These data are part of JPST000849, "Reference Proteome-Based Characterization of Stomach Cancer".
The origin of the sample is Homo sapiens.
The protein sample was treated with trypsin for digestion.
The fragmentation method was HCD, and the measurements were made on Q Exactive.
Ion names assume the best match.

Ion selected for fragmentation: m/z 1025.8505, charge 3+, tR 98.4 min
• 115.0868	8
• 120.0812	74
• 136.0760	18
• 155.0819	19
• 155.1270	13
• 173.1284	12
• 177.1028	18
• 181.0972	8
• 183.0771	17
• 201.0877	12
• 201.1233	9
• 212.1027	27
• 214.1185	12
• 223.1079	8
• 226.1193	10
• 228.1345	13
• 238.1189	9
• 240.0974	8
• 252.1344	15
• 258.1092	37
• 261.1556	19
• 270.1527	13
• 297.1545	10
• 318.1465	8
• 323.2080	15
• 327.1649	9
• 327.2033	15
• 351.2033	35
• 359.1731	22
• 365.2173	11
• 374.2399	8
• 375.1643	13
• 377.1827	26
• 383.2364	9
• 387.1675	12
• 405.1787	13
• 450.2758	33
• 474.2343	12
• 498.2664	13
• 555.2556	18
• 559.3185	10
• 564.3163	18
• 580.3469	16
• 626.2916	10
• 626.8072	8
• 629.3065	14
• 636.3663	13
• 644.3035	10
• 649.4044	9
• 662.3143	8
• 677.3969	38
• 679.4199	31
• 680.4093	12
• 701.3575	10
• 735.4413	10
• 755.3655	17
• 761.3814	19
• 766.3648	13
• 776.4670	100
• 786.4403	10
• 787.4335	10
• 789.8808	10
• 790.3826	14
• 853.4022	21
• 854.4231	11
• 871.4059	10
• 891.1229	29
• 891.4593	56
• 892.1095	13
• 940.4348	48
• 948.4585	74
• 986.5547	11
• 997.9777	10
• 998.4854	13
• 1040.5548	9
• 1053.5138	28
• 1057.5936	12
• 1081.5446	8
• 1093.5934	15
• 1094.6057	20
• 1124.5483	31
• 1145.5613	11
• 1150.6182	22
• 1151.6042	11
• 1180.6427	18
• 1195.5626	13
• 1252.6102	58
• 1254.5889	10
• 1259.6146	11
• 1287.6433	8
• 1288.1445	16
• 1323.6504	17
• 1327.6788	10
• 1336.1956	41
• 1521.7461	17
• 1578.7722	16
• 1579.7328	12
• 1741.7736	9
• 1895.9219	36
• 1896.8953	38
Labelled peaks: 155.1270 is y1, 270.1527 is y2, 383.2364 is y3, 498.2664 is y4, 629.3065 is y5, 766.3648 is y6, 853.4022 is y7, 940.4348 is y8, 1053.5138 is y9, 1124.5483 is y10, 1252.6102 is y12, 626.8072 is y12++, 1323.6504 is y13, 1521.7461 is y15, 761.3814 is y15++, 1578.7722 is y16, 789.8808 is y16++, 871.4059 is y17++, 1895.9219 is y19, 948.4585 is y19++, 997.9777 is y20++, 1287.6433 is y26++, 1336.1956 is y27++, 201.0877 is b2, 258.1092 is b3, 405.1787 is b4, 755.3655 is b8, 1180.6427 is b12, 1327.6788 is y27-NH3++, 183.0771 is b2-H2O, 240.0974 is b3-H2O, 387.1675 is b4-H2O, 377.1827 is a4, 155.0819 is internal PG, 173.1284 is internal IS-CO, 201.1233 is internal IS, 214.1185 is internal VN, 228.1345 is internal NI, 252.1344 is internal PPG, 318.1465 is internal PGY, 327.1649 is internal GPTA, 327.2033 is internal VNI, 351.2033 is internal PPGV, 375.1643 is internal PGYG, 564.3163 is internal PPGVVN, 580.3469 is internal PGVVNI, 120.0812 is Imm-F, 136.0760 is Imm-Y, 790.3826 is y16++ isotope, 998.4854 is y20++ isotope, 1288.1445 is y26++ isotope
First choice: EAGFPPGVVNIVPGYGPTAGAAISSHMDIDK(+8) (prob. 99%)
Modifications: a heavy SILAC label on K31; Precursor error: +1.1 ppm; Cleavages seen: 22 of 30; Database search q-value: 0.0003; Protein match: Aldehyde dehydrogenase 1A1 (ALDH1A1, P00352); Position in protein: 211-241; Measured neutral mass: 3074.530 Da